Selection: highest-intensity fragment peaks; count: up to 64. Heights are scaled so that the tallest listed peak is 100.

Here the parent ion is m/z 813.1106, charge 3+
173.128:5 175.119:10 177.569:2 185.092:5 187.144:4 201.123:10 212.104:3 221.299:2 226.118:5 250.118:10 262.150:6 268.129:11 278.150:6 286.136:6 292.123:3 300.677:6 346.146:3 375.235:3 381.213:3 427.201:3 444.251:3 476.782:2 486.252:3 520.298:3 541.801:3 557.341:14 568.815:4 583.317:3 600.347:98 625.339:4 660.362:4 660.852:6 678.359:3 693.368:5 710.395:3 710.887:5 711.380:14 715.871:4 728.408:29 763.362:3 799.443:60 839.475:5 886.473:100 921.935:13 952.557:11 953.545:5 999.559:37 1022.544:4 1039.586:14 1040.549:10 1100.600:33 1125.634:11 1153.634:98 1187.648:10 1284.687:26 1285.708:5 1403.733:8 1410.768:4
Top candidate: ISSLRPQGLSNPSTLSAQPQLSR
How sure: very strong, 99%
Modifications: none | Precursor error: +0.6 ppm | Cleavages seen: 16 of 22 | From protein: Macrophage colony-stimulating factor 1 (CSF1, P09603) | Location: 405-427 | Order not shown by the fragments: I1-S2, S3-R5, P6-G8, P19-Q20
Explained peaks: y8 at 886.473, y5 at 600.347, b11 at 1153.634, y7 at 799.443, y9 at 999.559, y10 at 1100.600, y6 at 728.408, y12 at 1284.687, y6-NH3 at 711.380, b10 at 1039.586, b5 at 557.341, b9 at 952.557, a11 at 1125.634, y11 at 1187.648, y1 at 175.119, b2 at 201.123, y5++ at 300.677, b13-NH3++ at 660.852, y2 at 262.150, a2 at 173.128, b14-H2O++ at 710.887, int(PS) at 185.092, int(PQ) at 226.118, b8 at 839.475, b13-H2O++ at 660.362, y10-H2O++ at 541.801, y6-H2O at 710.395, y3 at 375.235, b10++ at 520.298, int(NP) at 212.104, y5-NH3 at 583.317, b9++ at 476.782

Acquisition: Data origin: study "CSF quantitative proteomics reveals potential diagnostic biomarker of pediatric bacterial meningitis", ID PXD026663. Organism of origin: Homo sapiens. The sample: material: cerebrospinal fluid. The protease here was trypsin. Acquisition instrument: Q Exactive. Charge deconvolution was applied to those fragments whose charge was readable.